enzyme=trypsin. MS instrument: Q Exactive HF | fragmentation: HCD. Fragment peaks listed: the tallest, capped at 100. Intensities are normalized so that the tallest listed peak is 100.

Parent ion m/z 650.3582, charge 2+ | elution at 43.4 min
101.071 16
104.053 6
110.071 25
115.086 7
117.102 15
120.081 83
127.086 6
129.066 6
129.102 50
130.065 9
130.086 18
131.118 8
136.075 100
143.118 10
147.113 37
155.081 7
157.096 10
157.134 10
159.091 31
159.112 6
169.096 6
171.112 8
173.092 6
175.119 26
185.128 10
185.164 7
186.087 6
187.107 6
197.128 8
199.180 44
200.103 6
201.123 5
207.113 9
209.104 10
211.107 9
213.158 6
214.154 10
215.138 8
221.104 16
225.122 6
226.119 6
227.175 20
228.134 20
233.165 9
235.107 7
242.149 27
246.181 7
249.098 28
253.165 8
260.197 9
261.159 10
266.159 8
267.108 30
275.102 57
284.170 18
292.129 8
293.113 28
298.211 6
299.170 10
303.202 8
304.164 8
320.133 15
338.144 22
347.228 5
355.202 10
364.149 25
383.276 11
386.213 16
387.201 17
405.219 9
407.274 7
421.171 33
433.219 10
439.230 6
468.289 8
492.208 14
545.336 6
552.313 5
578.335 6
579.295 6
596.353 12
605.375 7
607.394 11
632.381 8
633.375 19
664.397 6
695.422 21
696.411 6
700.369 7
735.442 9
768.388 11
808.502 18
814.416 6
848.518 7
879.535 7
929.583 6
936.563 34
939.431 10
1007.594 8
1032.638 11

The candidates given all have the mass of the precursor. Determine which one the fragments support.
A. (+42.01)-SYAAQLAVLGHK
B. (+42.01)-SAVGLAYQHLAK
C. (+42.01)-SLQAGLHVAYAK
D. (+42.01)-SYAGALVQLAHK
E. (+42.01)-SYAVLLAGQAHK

D, that is, (+42.01)-SYAGALVQLAHK.

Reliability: 99%
Peak labels:
immonium Y 136.08
b2-H2O 275.10
y1-H2O 129.10
y1 147.11
y9 936.56
b4 421.17
b2 293.11
internal-GAL 242.15
immonium H 110.07
b3 364.15
y6 695.42
y1-NH3 130.09
y7 808.50
y2 284.17
immonium Q 101.07
b5 492.21
y5 596.35
y3 355.20
y4 468.29
y10 1007.59
y2-H2O 266.16
internal-YAG 292.13
y8 879.54
b8-H2O 814.42
internal-AGA 200.10